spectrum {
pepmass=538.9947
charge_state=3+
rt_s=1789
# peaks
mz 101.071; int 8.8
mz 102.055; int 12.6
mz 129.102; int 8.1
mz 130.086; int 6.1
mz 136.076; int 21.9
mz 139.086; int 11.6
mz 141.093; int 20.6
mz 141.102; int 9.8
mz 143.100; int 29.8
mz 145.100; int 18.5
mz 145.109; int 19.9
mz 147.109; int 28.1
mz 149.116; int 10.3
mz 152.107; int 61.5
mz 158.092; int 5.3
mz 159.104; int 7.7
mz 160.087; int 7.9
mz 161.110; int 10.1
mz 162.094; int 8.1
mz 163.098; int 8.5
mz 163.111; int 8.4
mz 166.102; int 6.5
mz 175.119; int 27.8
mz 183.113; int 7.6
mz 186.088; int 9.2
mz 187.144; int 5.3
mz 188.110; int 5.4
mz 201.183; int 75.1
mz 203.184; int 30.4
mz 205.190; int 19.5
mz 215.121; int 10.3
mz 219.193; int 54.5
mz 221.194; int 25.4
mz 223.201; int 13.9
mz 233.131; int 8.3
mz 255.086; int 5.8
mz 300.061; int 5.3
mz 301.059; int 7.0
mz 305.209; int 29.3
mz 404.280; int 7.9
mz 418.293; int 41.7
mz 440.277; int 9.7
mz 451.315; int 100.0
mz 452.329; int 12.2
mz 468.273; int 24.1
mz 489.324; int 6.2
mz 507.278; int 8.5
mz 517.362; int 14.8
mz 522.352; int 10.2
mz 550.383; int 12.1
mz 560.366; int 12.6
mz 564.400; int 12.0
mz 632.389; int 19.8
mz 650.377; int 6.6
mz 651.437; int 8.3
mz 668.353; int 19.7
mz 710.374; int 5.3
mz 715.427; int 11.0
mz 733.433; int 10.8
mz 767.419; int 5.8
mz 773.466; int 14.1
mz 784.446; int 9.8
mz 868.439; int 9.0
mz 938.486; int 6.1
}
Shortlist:
1. (itraq8)-LVDTFGQVK(itraq8), 0.99
Elemental formula: C60[13C]14H123N17[15N]2O20 | Precursor mass error: +1.3 ppm | Bonds covered: 6 of 8 | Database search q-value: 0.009 | Neutral mass: 1613.962 Da | Residues whose order the peaks leave open: F5-Q7
Matched peaks: 451.32 y1; 550.38 y2; 418.29 b1; 517.36 b2; 632.39 b3; 733.43 b4; 715.43 b4-H2O; 101.07 immonium Q; 305.21 whole tag

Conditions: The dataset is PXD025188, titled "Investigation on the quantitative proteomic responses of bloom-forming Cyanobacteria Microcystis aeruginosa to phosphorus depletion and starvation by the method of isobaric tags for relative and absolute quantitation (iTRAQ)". Source organism: Microcystis aeruginosa. The sample: strain: FACHB-905; material: cells; medium: BG-11 with varied phosphorus; time: 7 days; mixed conditions: phosphorus 5.4 mg/L (2 replicates), 0.054 mg/L (3 replicates), 0 mg/L (3 replicates); fraction: SCX fraction 6. Enzyme: trypsin. Run on Q Exactive HF, fragmented with HCD.